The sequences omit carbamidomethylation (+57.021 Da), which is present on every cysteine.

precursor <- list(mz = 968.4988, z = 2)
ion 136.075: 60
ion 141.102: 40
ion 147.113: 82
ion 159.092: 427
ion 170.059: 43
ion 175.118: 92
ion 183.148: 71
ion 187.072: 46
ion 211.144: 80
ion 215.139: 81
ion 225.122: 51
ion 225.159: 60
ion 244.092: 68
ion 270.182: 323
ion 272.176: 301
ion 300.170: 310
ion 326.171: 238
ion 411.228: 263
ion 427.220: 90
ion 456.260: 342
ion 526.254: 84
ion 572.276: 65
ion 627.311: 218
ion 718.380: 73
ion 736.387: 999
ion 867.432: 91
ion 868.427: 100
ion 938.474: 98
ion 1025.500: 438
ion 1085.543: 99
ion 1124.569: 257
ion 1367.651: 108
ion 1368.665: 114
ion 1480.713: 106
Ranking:
1. GVIWLDQVSAMPLDTYK (prob. 99%)
Modified residues: none
Monoisotopic mass: 1934.9812 Da
Mass error: +1.0 ppm
Matched intensity: 83%
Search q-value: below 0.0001
Order not fixed by the main ion series: G1-I3, D6-Q7, P12-L13, T15-Y16
Explained peaks:
ion	m/z
y1+	147.11
y3+	411.23
y4+	526.25
y6+	736.39
y7+	867.43
y8+	938.47
y9+	1025.50
y10+	1124.57
y12+	1367.65
b3+	270.18
b4+	456.26
y6-H2O+	718.38
PL-CO internal	183.15
PL internal	211.14
DQ internal	244.09
IW-CO internal	272.18
IW internal	300.17
PLD internal	326.17
PLDT internal	427.22
Imm-Y	136.08
Imm-W	159.09
y12+ isotope	1368.67

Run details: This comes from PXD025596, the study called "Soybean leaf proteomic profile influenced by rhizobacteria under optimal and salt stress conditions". The sample was taken from Glycine max. Experimental condition: material: leaf; setting: growth chamber, vermiculite; time: 28 days after planting. Proteolytic enzyme: trypsin. Instrument = Q Exactive HF.